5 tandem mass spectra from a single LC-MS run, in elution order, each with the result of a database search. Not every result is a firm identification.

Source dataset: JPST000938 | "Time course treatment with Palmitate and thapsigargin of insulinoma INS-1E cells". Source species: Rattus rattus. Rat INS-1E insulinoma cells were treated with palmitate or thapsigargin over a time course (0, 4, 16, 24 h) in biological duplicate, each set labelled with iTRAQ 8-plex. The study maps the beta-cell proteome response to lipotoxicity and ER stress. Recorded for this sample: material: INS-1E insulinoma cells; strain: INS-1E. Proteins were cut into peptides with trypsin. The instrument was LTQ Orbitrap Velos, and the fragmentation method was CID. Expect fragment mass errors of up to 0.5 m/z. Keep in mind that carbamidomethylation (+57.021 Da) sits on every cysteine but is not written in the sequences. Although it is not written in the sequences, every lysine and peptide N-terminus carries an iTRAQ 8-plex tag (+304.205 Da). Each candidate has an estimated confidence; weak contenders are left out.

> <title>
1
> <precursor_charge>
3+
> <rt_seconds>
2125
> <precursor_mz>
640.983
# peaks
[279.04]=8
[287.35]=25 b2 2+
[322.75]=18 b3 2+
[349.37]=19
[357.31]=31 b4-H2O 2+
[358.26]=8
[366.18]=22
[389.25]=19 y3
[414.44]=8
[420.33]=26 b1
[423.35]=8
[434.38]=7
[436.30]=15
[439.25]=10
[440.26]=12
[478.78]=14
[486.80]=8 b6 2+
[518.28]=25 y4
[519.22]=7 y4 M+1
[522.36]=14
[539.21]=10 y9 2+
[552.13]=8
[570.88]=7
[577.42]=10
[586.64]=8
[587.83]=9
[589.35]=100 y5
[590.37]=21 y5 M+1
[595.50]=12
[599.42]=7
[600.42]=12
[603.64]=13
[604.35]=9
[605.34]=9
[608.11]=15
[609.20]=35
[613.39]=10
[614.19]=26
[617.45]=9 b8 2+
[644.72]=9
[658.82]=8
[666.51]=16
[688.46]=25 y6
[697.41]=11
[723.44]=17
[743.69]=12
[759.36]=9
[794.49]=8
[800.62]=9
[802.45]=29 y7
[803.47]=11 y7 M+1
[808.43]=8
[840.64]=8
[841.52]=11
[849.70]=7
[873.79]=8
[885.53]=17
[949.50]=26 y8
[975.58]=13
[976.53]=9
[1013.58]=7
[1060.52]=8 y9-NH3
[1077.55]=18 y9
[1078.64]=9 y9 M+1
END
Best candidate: DH(+15.99)ASIQM(+15.99)NVAEVDR (70%)

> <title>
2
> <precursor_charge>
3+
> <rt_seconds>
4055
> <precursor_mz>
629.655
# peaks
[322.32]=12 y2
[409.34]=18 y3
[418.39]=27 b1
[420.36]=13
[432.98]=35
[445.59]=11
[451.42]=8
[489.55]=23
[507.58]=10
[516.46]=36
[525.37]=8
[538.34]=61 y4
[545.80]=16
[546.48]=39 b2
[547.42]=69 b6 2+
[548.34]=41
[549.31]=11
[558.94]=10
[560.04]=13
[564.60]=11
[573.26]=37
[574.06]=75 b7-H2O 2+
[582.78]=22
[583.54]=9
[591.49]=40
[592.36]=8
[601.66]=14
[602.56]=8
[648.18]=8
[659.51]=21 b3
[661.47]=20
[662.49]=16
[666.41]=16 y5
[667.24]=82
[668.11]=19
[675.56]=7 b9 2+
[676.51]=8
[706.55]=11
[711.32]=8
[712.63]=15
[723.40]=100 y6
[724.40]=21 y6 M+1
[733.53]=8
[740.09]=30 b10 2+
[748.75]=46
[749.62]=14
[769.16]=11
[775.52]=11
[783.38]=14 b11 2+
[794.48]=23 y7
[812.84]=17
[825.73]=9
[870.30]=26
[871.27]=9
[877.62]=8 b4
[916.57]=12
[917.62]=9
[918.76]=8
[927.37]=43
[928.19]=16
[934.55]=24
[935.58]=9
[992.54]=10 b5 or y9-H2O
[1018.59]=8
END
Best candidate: LQIW(+31.99)DTAGQESFR (90%)
Modified residues: dioxidation on W4
Calculated mass: 1885.9477 Da
Bonds covered: 10 of 12
Residues whose order the peaks leave open: D5-T6, F12-R13

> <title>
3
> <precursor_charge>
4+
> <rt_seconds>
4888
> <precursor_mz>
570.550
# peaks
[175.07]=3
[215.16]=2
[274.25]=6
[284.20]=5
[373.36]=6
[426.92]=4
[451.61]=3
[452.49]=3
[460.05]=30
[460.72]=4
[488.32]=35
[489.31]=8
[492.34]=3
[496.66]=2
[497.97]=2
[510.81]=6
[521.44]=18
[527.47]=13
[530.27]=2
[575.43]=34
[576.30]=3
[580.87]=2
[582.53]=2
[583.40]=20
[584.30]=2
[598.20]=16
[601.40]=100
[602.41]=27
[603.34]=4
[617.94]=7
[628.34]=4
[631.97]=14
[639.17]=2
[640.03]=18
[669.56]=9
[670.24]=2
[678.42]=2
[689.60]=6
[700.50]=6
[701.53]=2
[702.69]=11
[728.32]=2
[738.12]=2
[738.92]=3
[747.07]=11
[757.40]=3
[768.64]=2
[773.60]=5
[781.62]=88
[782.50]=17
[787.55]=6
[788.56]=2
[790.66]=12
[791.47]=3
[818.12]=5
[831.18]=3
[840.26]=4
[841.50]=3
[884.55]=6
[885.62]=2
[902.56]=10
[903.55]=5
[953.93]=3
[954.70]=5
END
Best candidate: no reliable match

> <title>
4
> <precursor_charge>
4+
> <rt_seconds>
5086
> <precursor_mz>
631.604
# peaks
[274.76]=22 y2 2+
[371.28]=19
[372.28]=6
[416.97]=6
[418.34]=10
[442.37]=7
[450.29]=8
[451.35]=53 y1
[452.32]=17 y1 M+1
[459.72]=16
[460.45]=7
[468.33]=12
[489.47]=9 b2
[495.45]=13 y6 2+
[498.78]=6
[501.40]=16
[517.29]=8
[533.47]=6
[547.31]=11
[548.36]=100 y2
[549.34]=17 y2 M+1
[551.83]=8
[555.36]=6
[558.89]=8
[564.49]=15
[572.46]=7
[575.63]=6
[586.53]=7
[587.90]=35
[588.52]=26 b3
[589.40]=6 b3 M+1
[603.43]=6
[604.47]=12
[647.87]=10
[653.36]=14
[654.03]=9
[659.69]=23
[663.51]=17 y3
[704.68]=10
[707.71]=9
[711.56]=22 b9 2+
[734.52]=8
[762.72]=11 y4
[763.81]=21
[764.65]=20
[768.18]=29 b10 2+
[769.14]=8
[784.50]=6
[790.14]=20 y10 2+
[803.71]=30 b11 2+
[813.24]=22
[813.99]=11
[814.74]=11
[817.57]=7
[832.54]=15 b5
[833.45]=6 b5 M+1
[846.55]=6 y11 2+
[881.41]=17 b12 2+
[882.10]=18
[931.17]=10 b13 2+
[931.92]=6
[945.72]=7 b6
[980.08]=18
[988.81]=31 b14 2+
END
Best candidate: ALVDELEW(+31.99)EIARVDPK (85%)
Modified residues: dioxidation on W8
Calculated mass: 2522.3842 Da
Bonds covered: 11 of 15
Residues whose order the peaks leave open: A1-L2, D4-E5, E7-E9

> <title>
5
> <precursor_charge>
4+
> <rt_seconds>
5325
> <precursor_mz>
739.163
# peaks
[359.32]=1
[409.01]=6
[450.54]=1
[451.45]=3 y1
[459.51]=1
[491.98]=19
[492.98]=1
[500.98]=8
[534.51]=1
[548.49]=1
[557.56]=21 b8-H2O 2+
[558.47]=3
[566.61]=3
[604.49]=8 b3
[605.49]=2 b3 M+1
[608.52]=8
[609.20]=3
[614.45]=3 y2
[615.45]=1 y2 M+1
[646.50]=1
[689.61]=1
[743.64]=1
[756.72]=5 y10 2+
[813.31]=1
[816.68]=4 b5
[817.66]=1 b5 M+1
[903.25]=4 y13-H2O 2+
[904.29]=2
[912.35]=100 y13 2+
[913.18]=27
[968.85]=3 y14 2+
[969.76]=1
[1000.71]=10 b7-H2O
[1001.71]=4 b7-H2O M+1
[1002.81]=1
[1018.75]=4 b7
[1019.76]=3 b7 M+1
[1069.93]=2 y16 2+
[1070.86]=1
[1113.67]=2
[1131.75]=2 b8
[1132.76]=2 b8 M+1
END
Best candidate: LGEIVTTIPTIGFNVETVEYK and a sodium ion in place of a proton (+21.982 Da), position not fixed by the fragments (40%)